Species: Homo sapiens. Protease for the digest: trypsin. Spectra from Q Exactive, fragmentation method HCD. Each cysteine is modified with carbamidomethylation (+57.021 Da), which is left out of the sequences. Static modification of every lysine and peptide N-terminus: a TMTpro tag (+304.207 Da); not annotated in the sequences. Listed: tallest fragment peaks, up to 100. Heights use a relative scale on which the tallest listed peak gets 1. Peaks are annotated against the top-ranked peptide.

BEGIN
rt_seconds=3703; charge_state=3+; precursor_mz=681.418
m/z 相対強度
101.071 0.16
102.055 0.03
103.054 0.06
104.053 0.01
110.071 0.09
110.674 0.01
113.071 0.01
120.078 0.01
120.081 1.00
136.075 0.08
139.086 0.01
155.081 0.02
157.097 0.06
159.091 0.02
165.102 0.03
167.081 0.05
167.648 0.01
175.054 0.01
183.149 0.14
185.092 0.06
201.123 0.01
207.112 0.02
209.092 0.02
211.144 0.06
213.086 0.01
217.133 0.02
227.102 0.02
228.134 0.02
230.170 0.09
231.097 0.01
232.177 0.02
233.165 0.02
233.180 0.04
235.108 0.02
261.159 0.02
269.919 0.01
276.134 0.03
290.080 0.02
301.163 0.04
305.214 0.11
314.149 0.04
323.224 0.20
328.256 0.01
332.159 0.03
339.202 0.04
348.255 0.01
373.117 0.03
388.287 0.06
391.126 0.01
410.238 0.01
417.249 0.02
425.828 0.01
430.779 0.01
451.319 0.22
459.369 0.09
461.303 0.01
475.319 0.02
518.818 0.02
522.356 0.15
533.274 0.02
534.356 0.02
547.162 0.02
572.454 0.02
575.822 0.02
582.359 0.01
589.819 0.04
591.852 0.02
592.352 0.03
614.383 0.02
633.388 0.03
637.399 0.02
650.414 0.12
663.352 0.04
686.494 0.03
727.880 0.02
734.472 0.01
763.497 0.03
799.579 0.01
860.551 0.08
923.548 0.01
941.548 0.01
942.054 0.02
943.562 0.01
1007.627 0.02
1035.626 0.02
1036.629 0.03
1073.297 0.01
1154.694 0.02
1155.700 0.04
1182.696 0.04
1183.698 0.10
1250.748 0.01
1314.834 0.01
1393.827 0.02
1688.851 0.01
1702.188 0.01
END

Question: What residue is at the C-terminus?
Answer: Lysine, written K.

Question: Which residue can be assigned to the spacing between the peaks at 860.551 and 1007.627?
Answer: For a gap of 147.076, the match is phenylalanine (F), with residue mass 147.068.

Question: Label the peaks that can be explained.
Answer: Q immonium = 101.07; F immonium = 120.08; intact tag = 305.21; int PIQ = 339.20; int PIQA = 410.24; y5^2+ = 430.78; y1 = 451.32; y2 = 522.36; b8^2+ = 591.85; y3-NH3 = 633.39; y3 = 650.41; y4 = 763.50; y5 = 860.55; y6 = 1007.63; b7 = 1035.63; a8 = 1154.69; b8 = 1182.70; y8-NH3 = 1250.75

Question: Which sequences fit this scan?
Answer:
  GRGVTFLFPIQAK (high)